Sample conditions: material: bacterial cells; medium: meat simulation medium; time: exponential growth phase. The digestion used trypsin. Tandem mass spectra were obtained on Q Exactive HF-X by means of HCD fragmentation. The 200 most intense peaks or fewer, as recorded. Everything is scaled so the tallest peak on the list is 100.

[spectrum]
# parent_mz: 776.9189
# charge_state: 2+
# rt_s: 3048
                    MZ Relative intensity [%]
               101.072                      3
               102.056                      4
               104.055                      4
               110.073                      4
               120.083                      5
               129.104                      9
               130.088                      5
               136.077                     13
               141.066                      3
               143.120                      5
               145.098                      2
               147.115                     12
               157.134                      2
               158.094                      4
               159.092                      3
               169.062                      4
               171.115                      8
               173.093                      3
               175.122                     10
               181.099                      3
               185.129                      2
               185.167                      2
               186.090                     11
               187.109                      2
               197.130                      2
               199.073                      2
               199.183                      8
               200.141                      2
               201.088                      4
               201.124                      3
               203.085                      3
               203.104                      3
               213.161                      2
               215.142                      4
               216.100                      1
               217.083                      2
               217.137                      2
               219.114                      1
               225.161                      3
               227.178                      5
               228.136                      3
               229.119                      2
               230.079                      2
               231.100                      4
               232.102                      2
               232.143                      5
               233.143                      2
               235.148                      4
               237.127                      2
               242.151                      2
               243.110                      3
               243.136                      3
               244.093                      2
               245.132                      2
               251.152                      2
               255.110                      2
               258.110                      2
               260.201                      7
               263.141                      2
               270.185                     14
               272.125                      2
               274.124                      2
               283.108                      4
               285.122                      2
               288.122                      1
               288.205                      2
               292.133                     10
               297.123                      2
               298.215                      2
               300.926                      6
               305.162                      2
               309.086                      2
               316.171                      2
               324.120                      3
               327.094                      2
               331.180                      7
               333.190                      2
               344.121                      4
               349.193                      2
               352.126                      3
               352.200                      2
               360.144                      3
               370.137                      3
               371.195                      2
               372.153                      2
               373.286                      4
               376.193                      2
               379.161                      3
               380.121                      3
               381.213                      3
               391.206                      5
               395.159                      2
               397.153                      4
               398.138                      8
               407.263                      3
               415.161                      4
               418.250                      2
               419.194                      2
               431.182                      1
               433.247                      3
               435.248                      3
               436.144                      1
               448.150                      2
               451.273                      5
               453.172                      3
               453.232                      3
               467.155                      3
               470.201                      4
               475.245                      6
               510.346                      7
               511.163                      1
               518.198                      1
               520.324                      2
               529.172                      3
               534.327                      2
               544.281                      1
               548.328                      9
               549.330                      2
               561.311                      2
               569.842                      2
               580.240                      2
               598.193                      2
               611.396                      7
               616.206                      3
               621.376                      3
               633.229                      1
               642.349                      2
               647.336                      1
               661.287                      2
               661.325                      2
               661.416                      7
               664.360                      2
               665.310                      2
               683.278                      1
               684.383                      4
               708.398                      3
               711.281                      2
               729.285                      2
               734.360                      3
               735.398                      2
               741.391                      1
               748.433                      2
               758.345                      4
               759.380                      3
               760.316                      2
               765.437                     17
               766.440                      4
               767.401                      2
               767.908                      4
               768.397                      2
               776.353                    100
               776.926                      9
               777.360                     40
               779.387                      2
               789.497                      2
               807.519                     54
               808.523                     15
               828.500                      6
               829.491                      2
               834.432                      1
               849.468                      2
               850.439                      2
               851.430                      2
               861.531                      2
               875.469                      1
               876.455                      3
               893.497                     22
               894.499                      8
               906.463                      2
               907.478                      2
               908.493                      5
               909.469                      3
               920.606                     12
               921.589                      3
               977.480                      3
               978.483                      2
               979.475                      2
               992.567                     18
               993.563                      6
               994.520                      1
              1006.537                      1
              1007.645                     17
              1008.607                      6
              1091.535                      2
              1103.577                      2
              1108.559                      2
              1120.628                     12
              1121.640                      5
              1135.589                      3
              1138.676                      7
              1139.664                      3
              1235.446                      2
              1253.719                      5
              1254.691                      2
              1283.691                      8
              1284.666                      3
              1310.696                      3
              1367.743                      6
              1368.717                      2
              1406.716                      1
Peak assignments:
m/z 147.12: y1
m/z 260.20: y2
m/z 373.29: y3
m/z 510.35: y4
m/z 611.40: y5
m/z 807.52: y7
m/z 920.61: y8
m/z 1007.65: y9
m/z 1138.68: y10
m/z 569.84: y10++
m/z 1253.72: y11
m/z 1367.74: y13
m/z 684.38: y13++
m/z 741.39: y14++
m/z 186.09: b2
m/z 243.11: b3
m/z 415.16: b5
m/z 633.23: b7
m/z 647.34: b13++
m/z 1406.72: b14
m/z 129.10: y1-H2O
m/z 130.09: y1-NH3
m/z 789.50: y7-H2O
m/z 169.06: b2-NH3
m/z 283.11: b4-NH3
m/z 397.15: b5-H2O
m/z 398.14: b5-NH3
m/z 529.17: b6-NH3
m/z 616.21: b7-NH3
m/z 729.29: b8-NH3
m/z 158.09: a2
m/z 767.91: precursor-H2O++
m/z 768.40: precursor-NH3++
m/z 776.93: precursor++
m/z 230.08: internal-GGD
m/z 352.20: internal-THL
m/z 451.27: internal-VTHL
m/z 548.33: internal-PVTHL
m/z 661.42: internal-PVTHLL
m/z 104.06: immonium M
m/z 110.07: immonium H
m/z 549.33: internal-PVTHL M+1
m/z 808.52: y7 M+1
Peptide call: ANGGDMSLPVTHLLK (99%)
Mods: none | Monoisotopic mass: 1551.8079 Da | Mass error: +9.9 ppm | Backbone bonds with an ion: 13 of 14 | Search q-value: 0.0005 | From protein: Cyclic di-AMP binding protein CbpA (cbpA, A0A2R7ZVN0) | Precursor neutral mass: 1551.823 Da | Order not shown by the fragments: P9-V10